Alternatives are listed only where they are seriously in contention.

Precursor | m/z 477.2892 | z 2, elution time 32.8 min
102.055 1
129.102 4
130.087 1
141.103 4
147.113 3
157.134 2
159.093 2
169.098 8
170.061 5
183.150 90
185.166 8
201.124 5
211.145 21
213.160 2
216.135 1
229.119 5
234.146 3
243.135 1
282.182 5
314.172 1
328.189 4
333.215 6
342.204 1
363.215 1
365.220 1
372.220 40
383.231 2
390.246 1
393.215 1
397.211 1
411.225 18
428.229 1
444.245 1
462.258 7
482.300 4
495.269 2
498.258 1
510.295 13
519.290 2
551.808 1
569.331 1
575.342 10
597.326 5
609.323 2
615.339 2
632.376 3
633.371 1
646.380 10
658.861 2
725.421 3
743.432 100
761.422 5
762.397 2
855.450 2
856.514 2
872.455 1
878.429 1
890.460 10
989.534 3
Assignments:
* 147.113 = y1
* 234.146 = y2
* 333.215 = y3
* 462.258 = y4
* 575.342 = y5
* 646.380 = y6
* 743.432 = y7
* 372.220 = y7++
* 856.514 = y8
* 211.145 = b2
* 129.102 = y1-H2O
* 130.087 = y1-NH3
* 216.135 = y2-H2O
* 444.245 = y4-H2O
* 725.421 = y7-H2O
* 363.215 = y7-H2O++
* 183.150 = a2
* 141.103 = internal PA-CO
* 169.098 = internal PA
* 201.124 = internal EV-CO
* 229.119 = internal EV
* 243.135 = internal IE
* 282.182 = internal IPA
* 314.172 = internal AIE
* 342.204 = internal IEV
* 411.225 = internal PAIE
* 510.295 = internal PAIEV
* 597.326 = internal PAIEVS
* 102.055 = imm(E)
Leading candidate: PIPAIEVSK - 99%
Mods: none; Formula: C44H76N10O13; Cleavages seen: 8 of 8; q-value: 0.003; Source protein: Ketoisovalerate oxidoreductase (GFC01_08270, A0A6N7IQB5); Precursor neutral mass: 952.564 Da; Peptide ends: one end was not made by the enzyme; Order taken from the database: none

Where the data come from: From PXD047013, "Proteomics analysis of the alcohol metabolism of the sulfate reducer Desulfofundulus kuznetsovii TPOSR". organism=Desulfofundulus sp. TPOSR. Cleavage enzyme: trypsin. Instrument = Orbitrap Exploris 480; fragmentation = HCD.